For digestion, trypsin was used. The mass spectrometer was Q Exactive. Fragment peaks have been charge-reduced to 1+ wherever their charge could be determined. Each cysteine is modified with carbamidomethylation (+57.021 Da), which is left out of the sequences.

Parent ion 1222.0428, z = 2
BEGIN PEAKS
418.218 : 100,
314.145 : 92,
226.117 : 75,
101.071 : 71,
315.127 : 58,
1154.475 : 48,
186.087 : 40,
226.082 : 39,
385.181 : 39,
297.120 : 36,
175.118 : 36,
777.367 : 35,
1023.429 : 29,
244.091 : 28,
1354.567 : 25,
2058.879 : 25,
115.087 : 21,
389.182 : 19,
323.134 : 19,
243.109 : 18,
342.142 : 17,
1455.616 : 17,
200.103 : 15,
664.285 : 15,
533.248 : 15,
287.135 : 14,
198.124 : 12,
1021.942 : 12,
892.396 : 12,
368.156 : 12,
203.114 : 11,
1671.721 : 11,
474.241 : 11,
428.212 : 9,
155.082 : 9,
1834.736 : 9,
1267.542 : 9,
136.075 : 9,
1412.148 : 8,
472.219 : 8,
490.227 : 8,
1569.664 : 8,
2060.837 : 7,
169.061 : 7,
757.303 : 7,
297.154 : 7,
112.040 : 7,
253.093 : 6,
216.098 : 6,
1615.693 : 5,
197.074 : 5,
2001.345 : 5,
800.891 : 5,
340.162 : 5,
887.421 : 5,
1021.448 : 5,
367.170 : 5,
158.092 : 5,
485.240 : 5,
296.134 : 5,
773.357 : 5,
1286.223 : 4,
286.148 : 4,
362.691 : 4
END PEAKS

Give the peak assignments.
418.218 y3
314.145 b3
226.117 internal PQ
101.071 immonium Q
1154.475 y9
186.087 b2
385.181 b4
297.120 b3-NH3
175.118 y1
777.367 y6
1023.429 y8
2058.879 y17
389.182 internal PQY
243.109 internal NQ
1455.616 y12
200.103 internal QA
664.285 y5
533.248 y4
198.124 internal PQ-CO
892.396 y7
368.156 b4-NH3
1267.542 y10
136.075 immonium Y
490.227 internal PQYT
1569.664 y13
169.061 b2-NH3
297.154 internal QAP
216.098 internal TN
1021.448 y17-NH3 2+
367.170 b4-H2O
158.092 a2
296.134 b3-H2O
773.357 b7
286.148 a3

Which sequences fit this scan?
1) ANQAPQYTNTSIMMDLMDGWR | high, 99%

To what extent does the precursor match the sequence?
The expected m/z is 1222.0456, making the error -2.3 ppm.